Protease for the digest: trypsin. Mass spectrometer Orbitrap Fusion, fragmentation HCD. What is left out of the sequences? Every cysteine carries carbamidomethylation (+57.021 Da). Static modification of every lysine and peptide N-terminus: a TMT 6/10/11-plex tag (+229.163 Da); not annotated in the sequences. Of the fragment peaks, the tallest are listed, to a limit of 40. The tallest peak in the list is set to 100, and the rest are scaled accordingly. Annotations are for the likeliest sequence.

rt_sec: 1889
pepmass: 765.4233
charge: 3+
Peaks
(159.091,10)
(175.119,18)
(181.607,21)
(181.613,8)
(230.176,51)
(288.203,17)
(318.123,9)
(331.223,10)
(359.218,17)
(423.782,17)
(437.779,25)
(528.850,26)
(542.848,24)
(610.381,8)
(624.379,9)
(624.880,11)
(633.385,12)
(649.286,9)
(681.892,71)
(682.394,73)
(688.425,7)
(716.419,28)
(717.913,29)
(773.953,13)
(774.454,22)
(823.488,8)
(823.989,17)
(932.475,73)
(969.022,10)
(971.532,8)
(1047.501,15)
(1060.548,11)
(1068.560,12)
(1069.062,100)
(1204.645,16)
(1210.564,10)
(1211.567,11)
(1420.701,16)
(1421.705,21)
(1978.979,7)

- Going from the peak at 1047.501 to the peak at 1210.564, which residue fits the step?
  The gap comes to 163.063. The residue that fits is tyrosine (Y), residue mass 163.063.

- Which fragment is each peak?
  159.091 = imm(W), 175.119 = y(1), 318.123 = y(2)-NH3, 331.223 = a(1), 359.218 = b(1), 437.779 = b(4)^2+, 542.848 = b(6)^2+, 624.379 = b(7)^2+, 624.880 = b(7)^2+ isotope, 649.286 = y(4), 681.892 = b(8)^2+, 682.394 = b(8)^2+ isotope, 773.953 = b(10)^2+, 774.454 = b(10)^2+ isotope, 823.488 = b(11)^2+, 932.475 = y(7), 971.532 = b(13)-H2O^2+, 1047.501 = y(8), 1060.548 = b(14)^2+, 1210.564 = y(9), 1211.567 = y(9) isotope, 1420.701 = y(11), 1421.705 = y(11) isotope

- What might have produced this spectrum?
  ETGKPIYN[Deamidated]AIVWQCR, 0.99